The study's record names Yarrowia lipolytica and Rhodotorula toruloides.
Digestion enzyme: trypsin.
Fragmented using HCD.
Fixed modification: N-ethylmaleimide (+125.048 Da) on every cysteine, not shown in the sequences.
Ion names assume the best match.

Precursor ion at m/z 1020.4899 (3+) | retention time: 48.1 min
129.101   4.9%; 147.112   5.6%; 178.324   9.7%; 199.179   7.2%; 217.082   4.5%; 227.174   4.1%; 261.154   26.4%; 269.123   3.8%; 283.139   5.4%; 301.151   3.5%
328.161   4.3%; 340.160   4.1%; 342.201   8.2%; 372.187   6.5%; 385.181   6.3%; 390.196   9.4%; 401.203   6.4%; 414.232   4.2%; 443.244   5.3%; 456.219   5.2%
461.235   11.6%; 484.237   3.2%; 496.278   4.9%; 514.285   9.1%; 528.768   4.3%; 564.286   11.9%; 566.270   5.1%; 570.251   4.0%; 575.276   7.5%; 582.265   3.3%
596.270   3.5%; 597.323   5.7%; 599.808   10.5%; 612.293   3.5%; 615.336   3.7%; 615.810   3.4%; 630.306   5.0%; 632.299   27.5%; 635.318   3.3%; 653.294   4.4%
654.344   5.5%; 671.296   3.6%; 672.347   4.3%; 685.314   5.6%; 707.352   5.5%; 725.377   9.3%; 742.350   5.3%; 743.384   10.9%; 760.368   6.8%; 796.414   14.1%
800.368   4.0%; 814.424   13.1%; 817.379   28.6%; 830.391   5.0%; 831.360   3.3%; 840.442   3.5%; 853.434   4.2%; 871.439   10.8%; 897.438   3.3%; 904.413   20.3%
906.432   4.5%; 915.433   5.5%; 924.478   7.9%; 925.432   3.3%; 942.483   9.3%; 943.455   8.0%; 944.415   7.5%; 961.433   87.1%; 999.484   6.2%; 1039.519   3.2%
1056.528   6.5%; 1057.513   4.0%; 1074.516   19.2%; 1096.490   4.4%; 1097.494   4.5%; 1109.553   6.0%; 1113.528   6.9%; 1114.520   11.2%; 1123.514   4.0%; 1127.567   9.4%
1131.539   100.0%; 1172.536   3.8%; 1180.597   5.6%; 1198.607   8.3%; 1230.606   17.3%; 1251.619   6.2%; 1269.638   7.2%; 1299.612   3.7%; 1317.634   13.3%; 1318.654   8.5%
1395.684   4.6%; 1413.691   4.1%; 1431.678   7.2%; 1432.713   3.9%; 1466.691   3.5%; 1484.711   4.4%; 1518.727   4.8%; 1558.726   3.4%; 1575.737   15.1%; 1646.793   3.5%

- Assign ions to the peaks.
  {"y1": 147.11, "y2": 261.15, "y3": 390.20, "y4": 461.24, "y5": 575.28, "y6": 632.30, "y7": 760.37, "y8": 817.38, "y9": 904.41, "y10": 961.43, "y11": 1074.52, "y12": 1131.54, "y12++": 566.27, "y13": 1230.61, "y13++": 615.81, "y14": 1317.63, "y15": 1431.68, "y16": 1518.73, "y17": 1575.74, "y18": 1646.79, "y27++": 1123.51, "b2": 227.17, "b3": 342.20, "b4": 443.24, "b5": 514.29, "b6": 615.34, "b7": 672.35, "b8": 743.38, "b9": 814.42, "b10": 871.44, "b11": 942.48, "b13": 1056.53, "b14": 1127.57, "b15": 1198.61, "b16": 1269.64, "b18": 1413.69, "b19": 1484.71, "y1-H2O": 129.10, "y3-H2O": 372.19, "y7-H2O": 742.35, "y10-NH3": 944.42, "y12-H2O": 1113.53, "y12-NH3": 1114.52, "y14-H2O": 1299.61, "y17-NH3": 1558.73, "b5-H2O": 496.28, "b6-H2O": 597.32, "b7-H2O": 654.34, "b8-H2O": 725.38, "b9-H2O": 796.41, "b10-H2O": 853.43, "b11-H2O": 924.48, "b14-H2O": 1109.55, "b15-H2O": 1180.60, "b16-H2O": 1251.62, "b18-H2O": 1395.68, "a2": 199.18, "int DT": 217.08, "int NSV-H2O": 283.14, "int NSV": 301.15, "int LDTA": 401.20}

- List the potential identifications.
  - LLDTATGAAGAGGAAAGSAGSNSVGLGSGQGNAENK | 0.99

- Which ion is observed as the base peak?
  The signal at m/z 1131.539 is annotated y12: the last 12 residues (GLGSGQGNAENK), charge 1+.